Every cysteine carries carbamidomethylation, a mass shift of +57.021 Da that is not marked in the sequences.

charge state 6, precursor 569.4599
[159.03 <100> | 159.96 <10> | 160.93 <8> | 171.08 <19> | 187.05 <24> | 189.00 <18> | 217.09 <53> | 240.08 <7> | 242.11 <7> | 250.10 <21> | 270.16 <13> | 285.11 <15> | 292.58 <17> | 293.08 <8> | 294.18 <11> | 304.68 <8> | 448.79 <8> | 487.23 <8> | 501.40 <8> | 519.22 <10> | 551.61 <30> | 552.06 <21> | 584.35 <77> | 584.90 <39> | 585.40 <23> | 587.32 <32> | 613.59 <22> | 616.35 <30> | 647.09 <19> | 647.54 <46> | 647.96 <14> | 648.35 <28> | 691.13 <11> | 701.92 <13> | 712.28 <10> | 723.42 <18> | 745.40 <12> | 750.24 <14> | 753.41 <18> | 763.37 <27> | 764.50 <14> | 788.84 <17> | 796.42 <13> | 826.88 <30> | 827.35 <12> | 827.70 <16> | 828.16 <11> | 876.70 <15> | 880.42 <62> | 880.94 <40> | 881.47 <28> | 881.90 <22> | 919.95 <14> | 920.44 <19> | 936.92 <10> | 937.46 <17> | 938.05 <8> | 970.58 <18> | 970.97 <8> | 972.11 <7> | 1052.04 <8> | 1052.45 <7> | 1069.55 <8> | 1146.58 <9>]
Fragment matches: 487.23 is y4; 584.35 is y5 +P; 796.42 is y7 +PD; 753.41 is y13^2+; 826.88 is y14^2+ +F; 876.70 is y15^2+ +V; 584.90 is y15^3+; 920.44 is y16^2+ +S; 970.58 is y17^2+ +T; 647.54 is y17^3+; 1052.04 is y18^2+ +Y; 701.92 is y18^3+; 242.11 is b2 +LK; 501.40 is b5 +AST; 616.35 is b6 +D; 763.37 is b7 +F; 1146.58 is b11; 880.42 is b16^2+; 745.40 is b7-H2O; 285.11 is a3; 764.50 is b7 13C
Ranked matches: {"LKASTDFVGLNYYTSVFSN[+0.9840]HLEKPDPSKPR": 0.90}
Elemental formula: C155H235N39O48 | Mass error: +0.3 ppm | Intensity explained: 38% | Bond coverage: 14 of 29 | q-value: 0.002 | Observed mass: 3410.716 Da | Order not shown by the fragments: L1-K2, A3-T5, V8-N11, S18-K23, P24-D25, S27-R30

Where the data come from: Sample origin: Arabidopsis thaliana. Conditions of this sample: material: seedlings (2-week-old); extract: anti-GFP immunoprecipitate. For digestion, trypsin was used. Recorded on Orbitrap Fusion. Fragment masses are of low resolution, good to about 0.5 m/z.